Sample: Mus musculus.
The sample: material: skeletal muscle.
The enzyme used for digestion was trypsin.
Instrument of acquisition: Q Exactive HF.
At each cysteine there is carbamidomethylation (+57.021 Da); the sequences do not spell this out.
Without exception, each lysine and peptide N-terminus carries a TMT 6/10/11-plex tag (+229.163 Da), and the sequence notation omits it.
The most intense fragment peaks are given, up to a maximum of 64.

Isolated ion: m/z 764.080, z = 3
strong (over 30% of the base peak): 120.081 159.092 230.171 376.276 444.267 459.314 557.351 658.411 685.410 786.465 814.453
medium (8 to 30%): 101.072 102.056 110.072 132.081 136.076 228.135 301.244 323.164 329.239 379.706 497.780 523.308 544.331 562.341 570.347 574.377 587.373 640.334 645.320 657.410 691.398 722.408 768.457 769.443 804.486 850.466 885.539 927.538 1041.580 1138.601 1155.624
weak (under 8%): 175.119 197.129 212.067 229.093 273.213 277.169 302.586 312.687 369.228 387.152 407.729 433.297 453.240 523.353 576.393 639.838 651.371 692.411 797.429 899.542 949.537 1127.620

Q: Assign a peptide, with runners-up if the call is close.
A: VDLQEINNWVQAQM[+15.9949]K, probability 99%

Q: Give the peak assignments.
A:
y1 376.276
y2 523.308
y3 651.371
y4 722.408
y5 850.466
y6 949.537
b1 329.239
b2 444.267
b3 557.351
b4 685.410
b5 814.453
b6 927.538
b7 1041.580
b8 1155.624
y2-CH4SO 459.314
y3-CH4SO 587.373
y4-CH4SO 658.411
y5-CH4SO 786.465
y6-CH4SO 885.539
b5-NH3 797.429
b8-NH3 1138.601
a1 301.244
a4 657.410
a6 899.542
int. IN 228.135
int. NN 229.093
immonium Q 101.072
immonium E 102.056
immonium W 159.092
whole tag 230.171

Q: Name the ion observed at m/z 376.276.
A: The peak at m/z 376.276 belongs to y1, i.e. the last residue (K), charge 1+.

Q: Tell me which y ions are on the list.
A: y1, y2, y3, y4, y5 and y6.

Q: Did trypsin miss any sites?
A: No missed sites.